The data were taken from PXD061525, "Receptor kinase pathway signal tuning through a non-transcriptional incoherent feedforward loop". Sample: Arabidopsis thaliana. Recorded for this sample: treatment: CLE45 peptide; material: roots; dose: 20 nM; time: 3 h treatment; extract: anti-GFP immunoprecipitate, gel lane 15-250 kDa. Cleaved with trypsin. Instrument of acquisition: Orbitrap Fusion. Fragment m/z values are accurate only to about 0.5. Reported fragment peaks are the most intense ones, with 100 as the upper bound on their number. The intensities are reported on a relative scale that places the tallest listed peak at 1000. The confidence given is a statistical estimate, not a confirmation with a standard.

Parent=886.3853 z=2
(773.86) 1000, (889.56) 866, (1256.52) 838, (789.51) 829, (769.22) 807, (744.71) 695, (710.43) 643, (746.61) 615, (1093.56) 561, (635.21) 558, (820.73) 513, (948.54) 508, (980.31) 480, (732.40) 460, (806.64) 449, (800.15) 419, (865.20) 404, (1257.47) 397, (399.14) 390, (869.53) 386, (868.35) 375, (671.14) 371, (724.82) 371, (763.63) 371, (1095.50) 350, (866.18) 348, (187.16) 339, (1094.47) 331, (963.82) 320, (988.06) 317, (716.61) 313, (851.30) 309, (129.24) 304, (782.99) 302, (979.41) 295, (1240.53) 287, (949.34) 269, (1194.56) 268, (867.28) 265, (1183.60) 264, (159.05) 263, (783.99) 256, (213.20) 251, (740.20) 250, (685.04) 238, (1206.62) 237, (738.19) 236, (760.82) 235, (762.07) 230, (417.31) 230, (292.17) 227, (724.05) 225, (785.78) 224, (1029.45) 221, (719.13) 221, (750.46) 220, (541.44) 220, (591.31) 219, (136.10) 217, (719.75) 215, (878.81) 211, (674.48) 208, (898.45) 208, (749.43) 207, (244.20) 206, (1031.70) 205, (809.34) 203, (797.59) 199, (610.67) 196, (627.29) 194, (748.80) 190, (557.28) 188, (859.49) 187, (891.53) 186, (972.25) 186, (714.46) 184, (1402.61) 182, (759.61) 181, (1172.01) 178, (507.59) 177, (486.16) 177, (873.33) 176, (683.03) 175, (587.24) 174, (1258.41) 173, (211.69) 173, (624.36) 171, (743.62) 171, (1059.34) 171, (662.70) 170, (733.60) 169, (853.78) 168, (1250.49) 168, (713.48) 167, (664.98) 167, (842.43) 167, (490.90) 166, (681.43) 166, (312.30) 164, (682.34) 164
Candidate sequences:
* SVETVYNNDDGSDQTK	99%
Modified residues: none
Formula: C71H110N20O33
Mass error: +0.9 ppm
Intensity explained: 18%
From protein: At5g08720 (HCF145, Q9C5A5)
Order not shown by the fragments: S1-V2, E3-T4, S12-K16
Ion assignments: 635.21 = y6, 750.46 = y7, 865.20 = y8, 979.41 = y9, 1093.56 = y10, 1256.52 = y11, 187.16 = b2, 417.31 = b4, 1194.56 = b11, 399.14 = b4-H2O, 159.05 = a2, 136.10 = immonium Y, 1094.47 = y10 isotope, 1257.47 = y11 isotope